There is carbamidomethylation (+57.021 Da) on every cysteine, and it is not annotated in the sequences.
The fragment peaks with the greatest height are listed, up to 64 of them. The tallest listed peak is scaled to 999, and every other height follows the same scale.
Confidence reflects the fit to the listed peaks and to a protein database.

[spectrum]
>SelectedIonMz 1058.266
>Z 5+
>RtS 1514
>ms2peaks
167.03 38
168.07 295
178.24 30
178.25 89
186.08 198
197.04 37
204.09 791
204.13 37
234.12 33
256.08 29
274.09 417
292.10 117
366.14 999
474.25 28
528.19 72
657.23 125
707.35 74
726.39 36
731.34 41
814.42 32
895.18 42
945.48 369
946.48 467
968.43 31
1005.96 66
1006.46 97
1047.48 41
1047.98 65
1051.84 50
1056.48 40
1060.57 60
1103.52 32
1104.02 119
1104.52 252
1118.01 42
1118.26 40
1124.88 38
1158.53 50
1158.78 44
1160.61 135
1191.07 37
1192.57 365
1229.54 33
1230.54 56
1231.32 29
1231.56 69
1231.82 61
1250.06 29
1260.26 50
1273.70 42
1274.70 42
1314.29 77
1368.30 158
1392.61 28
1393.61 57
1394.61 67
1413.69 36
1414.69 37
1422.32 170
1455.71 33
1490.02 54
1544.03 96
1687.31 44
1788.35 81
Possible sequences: no reliable match
Precursor neutral mass: 5286.294 Da

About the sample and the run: The sample was sourced from Homo sapiens. Experimental condition: material: blood plasma IgG; clinical group: healthy control. The peptides result from digestion with trypsin. Data were collected with HCD fragmentation on Orbitrap Fusion Lumos.